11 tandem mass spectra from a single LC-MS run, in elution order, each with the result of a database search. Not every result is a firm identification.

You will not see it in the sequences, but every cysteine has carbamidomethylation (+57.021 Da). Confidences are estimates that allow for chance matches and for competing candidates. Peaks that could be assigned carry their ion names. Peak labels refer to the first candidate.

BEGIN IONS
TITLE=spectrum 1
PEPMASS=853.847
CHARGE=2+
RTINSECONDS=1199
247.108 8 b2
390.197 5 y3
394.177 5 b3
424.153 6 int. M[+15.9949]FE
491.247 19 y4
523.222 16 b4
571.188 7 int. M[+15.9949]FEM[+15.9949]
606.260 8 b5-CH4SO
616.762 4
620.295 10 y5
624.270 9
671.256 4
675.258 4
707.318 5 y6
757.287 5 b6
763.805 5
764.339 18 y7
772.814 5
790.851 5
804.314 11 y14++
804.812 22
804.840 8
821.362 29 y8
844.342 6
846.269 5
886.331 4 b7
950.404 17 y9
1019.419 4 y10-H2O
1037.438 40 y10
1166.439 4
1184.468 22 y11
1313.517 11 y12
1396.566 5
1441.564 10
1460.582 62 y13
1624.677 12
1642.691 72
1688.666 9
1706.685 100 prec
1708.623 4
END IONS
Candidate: VM[+15.9949]FEM[+15.9949]SEGGSETQDK (99%)
Theoretical neutral mass: 1705.6811 Da | Residues whose order the peaks leave open: Q13-K15

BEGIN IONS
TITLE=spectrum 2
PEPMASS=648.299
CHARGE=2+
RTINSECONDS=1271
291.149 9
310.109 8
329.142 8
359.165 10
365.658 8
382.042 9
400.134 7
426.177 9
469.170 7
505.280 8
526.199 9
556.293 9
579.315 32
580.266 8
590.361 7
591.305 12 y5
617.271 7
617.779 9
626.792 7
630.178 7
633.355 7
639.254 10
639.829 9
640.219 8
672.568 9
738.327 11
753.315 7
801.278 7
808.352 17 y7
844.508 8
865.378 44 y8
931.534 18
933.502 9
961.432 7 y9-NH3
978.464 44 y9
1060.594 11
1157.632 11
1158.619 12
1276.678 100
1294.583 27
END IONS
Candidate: TSELGGCSSEIR (90%)
Theoretical neutral mass: 1294.5823 Da | Residues whose order the peaks leave open: T1-E3, G6-C7, S8-R12

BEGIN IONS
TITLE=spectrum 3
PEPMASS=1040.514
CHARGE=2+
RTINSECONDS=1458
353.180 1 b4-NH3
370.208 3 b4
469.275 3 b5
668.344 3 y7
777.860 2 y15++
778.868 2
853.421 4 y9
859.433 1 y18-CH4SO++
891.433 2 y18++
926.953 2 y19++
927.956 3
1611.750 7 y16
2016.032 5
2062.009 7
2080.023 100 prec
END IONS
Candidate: VQAAVGPM[+15.9949]TENLGQGHGQAAK (90%)
Theoretical neutral mass: 2079.0167 Da | Residues whose order the peaks leave open: V1-Q2, P7-L12, G13-Q14, G15-K21

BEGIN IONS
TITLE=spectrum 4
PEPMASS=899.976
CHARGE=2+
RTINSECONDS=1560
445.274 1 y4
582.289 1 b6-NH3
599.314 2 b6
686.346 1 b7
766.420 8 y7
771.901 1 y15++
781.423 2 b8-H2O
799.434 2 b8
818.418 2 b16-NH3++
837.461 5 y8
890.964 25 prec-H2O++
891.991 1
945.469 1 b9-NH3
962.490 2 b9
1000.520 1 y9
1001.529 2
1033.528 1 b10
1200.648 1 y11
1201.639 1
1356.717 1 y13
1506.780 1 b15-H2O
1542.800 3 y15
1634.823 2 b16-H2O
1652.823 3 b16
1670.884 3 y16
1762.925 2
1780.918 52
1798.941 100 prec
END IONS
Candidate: QKGEGVSLYAPSHGLQK (99%)
Theoretical neutral mass: 1797.9373 Da | Residues whose order the peaks leave open: G3-E4, G5-V6, P11-H13, G14-Q16

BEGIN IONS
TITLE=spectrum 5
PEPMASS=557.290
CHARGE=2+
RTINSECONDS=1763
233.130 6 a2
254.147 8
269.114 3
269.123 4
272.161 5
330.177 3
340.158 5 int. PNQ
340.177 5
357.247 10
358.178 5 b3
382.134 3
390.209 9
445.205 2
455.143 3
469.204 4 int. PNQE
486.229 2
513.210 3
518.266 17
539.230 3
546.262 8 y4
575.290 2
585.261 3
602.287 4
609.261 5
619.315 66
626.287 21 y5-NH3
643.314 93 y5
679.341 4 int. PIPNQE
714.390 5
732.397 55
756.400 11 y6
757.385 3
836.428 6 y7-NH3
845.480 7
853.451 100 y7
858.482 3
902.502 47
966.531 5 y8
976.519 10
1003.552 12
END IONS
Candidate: M[+15.9949]LPIPNQER (90%)
Theoretical neutral mass: 1112.5648 Da | Residues whose order the peaks leave open: N6-R9

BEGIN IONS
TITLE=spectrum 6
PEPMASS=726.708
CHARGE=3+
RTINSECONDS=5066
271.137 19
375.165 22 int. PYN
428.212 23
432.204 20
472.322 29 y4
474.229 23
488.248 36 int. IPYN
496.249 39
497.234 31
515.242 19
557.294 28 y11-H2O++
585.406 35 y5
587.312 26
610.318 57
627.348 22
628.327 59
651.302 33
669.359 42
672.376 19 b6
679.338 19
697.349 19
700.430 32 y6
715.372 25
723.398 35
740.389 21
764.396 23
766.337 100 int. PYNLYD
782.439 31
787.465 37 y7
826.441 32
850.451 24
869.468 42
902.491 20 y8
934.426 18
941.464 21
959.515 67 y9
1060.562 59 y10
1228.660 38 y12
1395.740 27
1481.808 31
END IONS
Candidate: AIPYNLYDPATGDSDIALLR (90%)
Theoretical neutral mass: 2177.1004 Da | Residues whose order the peaks leave open: A1-L6, Y7-D8, P9-A10, A17-R20

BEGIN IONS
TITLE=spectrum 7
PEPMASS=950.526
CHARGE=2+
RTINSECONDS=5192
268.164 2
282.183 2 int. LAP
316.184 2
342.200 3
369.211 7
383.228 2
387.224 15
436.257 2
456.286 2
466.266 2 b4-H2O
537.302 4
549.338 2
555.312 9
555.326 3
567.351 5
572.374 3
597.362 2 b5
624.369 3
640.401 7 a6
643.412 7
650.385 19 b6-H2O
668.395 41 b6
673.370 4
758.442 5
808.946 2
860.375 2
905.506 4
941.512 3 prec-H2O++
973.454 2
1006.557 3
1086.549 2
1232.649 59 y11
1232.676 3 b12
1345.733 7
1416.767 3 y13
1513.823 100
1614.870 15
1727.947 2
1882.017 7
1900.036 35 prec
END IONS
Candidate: IIEQLAPHAATSKDIHR (40%)

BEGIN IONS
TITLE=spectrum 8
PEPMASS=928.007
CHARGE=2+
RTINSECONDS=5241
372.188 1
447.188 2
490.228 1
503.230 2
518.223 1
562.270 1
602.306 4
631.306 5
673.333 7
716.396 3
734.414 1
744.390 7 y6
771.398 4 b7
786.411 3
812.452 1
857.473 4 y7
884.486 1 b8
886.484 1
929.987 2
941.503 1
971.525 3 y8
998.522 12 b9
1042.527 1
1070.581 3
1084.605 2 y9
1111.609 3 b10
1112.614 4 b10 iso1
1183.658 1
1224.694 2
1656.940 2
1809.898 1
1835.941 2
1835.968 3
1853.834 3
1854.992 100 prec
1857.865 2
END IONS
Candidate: DSLRDIALNLPQSERK (90%)
Theoretical neutral mass: 1853.9959 Da | Residues whose order the peaks leave open: D1-A7, P11-K16

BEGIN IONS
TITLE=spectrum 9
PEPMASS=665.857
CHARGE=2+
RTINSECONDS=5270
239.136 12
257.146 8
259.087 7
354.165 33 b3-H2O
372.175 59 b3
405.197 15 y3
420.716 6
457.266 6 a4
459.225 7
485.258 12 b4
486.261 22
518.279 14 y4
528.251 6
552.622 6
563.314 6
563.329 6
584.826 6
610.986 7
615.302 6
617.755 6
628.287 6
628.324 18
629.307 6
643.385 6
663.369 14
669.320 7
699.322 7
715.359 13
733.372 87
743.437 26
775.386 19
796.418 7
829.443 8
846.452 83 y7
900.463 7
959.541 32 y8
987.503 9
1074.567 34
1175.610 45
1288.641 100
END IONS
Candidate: LEELKEALEEK (55%)

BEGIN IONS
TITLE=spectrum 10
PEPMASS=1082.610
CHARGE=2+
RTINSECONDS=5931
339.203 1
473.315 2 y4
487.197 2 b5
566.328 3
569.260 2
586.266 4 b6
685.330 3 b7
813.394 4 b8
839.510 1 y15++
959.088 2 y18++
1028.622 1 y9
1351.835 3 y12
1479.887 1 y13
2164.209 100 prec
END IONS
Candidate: SCPAAVVQPLLDLVIDGLKR (90%)
Theoretical neutral mass: 2163.2086 Da | Residues whose order the peaks leave open: S1-C2, P3-A5, P9-L11, D12-D16, G17-R20

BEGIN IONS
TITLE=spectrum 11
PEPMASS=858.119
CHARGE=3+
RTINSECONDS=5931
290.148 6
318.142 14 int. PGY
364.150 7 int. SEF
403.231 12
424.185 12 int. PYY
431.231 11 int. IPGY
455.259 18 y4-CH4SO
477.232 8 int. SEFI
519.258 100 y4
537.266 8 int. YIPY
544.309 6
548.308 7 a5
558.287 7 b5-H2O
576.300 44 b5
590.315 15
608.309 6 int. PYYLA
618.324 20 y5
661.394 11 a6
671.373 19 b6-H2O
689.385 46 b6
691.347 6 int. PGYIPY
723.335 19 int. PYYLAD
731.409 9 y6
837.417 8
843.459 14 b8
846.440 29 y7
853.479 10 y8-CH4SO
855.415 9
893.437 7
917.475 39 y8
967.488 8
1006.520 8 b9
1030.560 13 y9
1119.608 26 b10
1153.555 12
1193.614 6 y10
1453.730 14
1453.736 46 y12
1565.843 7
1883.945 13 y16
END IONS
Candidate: IVSEFIPGYIPYYLADLVPM[+15.9949]QK (99%)
Theoretical neutral mass: 2571.3335 Da | Residues whose order the peaks leave open: I1-F5, P7-G8, P11-Y12, P19-K22

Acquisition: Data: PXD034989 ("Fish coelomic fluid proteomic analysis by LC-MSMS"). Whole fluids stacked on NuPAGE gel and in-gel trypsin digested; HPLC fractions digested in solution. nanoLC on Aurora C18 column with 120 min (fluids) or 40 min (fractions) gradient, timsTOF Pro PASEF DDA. Digested with trypsin. Recorded on timsTOF Pro.